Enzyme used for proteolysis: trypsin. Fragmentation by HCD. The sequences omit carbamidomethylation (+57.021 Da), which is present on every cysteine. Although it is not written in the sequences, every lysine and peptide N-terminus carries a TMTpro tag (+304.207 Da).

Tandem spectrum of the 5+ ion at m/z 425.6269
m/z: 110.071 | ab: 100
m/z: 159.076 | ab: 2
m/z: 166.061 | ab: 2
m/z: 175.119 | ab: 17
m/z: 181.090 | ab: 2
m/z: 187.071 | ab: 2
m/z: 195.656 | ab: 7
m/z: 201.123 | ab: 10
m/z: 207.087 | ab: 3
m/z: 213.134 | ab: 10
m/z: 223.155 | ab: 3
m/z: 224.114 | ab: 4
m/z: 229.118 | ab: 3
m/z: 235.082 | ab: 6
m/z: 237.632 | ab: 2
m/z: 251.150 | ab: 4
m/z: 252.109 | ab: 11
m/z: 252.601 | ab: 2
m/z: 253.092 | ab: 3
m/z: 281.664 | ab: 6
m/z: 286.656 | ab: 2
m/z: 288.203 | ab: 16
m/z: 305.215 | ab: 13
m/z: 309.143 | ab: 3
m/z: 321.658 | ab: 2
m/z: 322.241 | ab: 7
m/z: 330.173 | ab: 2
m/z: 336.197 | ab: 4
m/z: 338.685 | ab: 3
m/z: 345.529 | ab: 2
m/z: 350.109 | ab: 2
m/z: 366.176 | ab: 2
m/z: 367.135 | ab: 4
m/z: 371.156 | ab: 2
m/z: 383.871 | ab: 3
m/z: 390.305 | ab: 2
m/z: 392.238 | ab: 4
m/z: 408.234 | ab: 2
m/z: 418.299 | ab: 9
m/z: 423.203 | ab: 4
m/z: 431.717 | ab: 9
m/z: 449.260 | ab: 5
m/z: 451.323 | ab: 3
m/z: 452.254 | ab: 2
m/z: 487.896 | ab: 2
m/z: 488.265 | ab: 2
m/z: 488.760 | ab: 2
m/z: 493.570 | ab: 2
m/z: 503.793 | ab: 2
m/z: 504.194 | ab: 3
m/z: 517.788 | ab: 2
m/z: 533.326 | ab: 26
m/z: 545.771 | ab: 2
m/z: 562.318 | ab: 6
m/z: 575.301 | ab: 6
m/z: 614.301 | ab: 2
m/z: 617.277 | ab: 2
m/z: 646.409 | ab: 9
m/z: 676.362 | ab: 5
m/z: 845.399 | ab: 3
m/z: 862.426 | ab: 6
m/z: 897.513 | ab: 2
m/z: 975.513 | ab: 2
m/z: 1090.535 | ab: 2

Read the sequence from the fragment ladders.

Precursor m/z = 425.6269, charge = 5+, neutral mass = 2123.098 Da.

With water plus a proton (19.018) as the starting point, the y ladder from the C-terminus reads:
y1 175.119: +156.101 = R
y2 288.203: +113.084 = L/I
y4 562.318: +274.115 = perhaps H + H
y5 676.362: +114.044 = N
y(n) 862.426: +186.064 = a gap that fits W, or A + D, or E + G (order open)
y(n) 975.513: +113.087 = L/I
y(n) 1090.535: +115.022 = D
Delta (MH+ - last y): 1033.57 = a stretch that the mass alone does not identify

b-ion series, N-terminus onward, starting at 1.007 (a proton):
b1 418.299: +417.292 = L/I with the terminal +304.21
b2 533.326: +115.027 = D
b3 646.409: +113.083 = L/I
b5 897.513: +251.104 = a gap that fits H + N (order open)

Across the two ladders, b 897.513 to the complement of y 1090.535: 137.06 = H

From these steps alone: LDL(251.104 Da)HDL(186.064 Da)N(274.115 Da)LR. Each L may be isoleucine.

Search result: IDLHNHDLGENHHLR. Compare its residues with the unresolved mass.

Gap 251.104 -> HN (251.102)
Gap 186.064 -> GE (186.064)
Gap 274.115 -> HH (274.118)
The peptide's calculated mass is 2123.095 Da.

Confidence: 99%
Peak labels:
mz,ion
175.119,y1
288.203,y2
213.134,y3^2+
562.318,y4
281.664,y4^2+
676.362,y5
338.685,y5^2+
862.426,y7
431.717,y7^2+
975.513,y8
488.265,y8^2+
1090.535,y9
545.771,y9^2+
614.301,y10^2+
493.570,y12^3+
418.299,b1
533.326,b2
646.409,b3
392.238,b4^2+
897.513,b5
449.260,b5^2+
517.788,b6^2+
345.529,b6^3+
575.301,b7^2+
383.871,b7^3+
408.234,y3-NH3
330.173,y5-NH3^2+
845.399,y7-NH3
423.203,y7-NH3^2+
390.305,a1
159.076,int GE-CO
187.071,int GE
201.123,int DL-CO
223.155,int LH-CO
224.114,int HN-CO
229.118,int DL
251.150,int LH
252.109,int HN
253.092,int HD
366.176,int DLH
367.135,int NHD
504.194,int HNHD
110.071,imm H
305.215,tag ion